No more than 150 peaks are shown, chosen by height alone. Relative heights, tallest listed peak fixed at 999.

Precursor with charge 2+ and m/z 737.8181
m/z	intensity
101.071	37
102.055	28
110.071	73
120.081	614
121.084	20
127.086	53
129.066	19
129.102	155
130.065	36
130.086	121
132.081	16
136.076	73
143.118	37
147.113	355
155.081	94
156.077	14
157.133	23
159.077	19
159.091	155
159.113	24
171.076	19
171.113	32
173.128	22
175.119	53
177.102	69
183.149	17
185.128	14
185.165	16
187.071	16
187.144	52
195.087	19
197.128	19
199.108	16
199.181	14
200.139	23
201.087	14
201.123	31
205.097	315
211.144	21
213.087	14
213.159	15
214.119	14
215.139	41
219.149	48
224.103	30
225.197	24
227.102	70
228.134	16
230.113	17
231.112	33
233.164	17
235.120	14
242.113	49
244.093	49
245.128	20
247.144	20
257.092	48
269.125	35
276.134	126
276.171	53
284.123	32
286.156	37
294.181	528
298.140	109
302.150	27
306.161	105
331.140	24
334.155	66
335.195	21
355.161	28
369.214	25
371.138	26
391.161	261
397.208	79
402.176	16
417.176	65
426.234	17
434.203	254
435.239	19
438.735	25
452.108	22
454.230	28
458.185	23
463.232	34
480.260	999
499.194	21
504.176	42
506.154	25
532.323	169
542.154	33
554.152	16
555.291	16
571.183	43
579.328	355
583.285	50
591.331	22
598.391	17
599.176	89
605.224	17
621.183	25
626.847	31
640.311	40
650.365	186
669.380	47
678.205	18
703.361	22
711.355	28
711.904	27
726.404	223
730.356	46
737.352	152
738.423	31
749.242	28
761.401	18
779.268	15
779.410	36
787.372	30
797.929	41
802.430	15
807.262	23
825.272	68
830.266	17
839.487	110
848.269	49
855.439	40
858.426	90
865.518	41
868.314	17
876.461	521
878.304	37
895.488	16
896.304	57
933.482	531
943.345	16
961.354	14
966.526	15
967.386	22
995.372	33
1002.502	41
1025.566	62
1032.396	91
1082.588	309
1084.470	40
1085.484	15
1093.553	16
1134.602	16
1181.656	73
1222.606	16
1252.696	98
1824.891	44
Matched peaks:
147.113 → y1
294.181 → y2
480.260 → y3
579.328 → y4
650.365 → y5
779.410 → y6
876.461 → y7
438.735 → y7^2
933.482 → y8
1084.470 → y9
205.097 → b2
276.134 → b3
391.161 → b4
542.154 → b5
599.176 → b6
825.272 → b8
896.304 → b9
995.372 → b10
129.102 → y1-18
130.086 → y1-17
276.171 → y2-18
463.232 → y3-17
761.401 → y6-18
807.262 → b8-18
878.304 → b9-18
177.102 → a2
571.183 → a6
868.314 → a9
967.386 → a10
101.071 → GA-28 internal
127.086 → GP-28 internal
129.066 → GA internal
143.118 → AV-28 internal
155.081 → GP internal
159.077 → AD-28 internal
171.113 → AV internal
187.071 → AD internal
199.108 → PE-28 internal
201.087 → EA internal
227.102 → PE internal
244.093 → GAD internal
284.123 → GPE internal
286.156 → VW internal
298.140 → PEA internal
306.161 → WF-28 internal
334.155 → WF internal
355.161 → GPEA internal
397.208 → PEAV internal
583.285 → PEAVW internal
730.356 → PEAVWF internal
102.055 → imm. E
120.081 → imm. F
159.091 → imm. W
121.084 → imm. F iso1
Suggested sequence: FGADC[Trioxidation]GPEAVWFK
Posterior probability: 90%
Calculated mass: 1473.6235 Da | Precursor error: -1.2 ppm | Explained intensity: 64% | Backbone bonds with an ion: 11 of 12 | Neutral mass: 1473.622 Da | Order taken from the database: F1-G2

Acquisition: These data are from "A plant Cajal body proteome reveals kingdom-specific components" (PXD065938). This one is from Nicotiana benthamiana. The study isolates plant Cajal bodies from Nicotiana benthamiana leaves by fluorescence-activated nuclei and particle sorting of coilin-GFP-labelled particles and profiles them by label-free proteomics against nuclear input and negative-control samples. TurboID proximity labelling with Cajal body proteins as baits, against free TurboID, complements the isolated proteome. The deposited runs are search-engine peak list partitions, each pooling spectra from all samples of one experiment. Sample details: material: leaf nuclear fractions and isolated Cajal bodies; extract: fluorescence-activated sorted nuclei and particles, crosslink reversed; method: label-free, Orbitrap Exploris 480, top20 HCD; pooled peak list. The peptides result from digestion with trypsin. These are deconvoluted peaks, so an ion of higher charge, the precursor included, can appear at its 1+ m/z.